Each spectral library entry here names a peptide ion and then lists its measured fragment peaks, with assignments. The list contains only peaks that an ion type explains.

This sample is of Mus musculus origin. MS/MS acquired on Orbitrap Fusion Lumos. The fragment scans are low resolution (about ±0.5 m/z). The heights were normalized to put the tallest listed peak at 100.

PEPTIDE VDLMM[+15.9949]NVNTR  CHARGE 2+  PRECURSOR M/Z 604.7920
<pre>
[157.09,48] = y1-H2O
[175.17,100] = y1
[187.18,78] = a2
[197.10,31] = b2-H2O
[215.14,48] = b2
[258.19,23] = y2-H2O
[276.16,39] = y2
[328.12,26] = b3
[373.24,21] = y3-NH3
[489.33,37] = y4
[750.23,22] = y6
[819.46,26] = b7
[881.40,31] = y7
</pre>
P(correct): 0.85
Runners-up: VDLM[+15.9949]MNVNTR (confidence 0.10)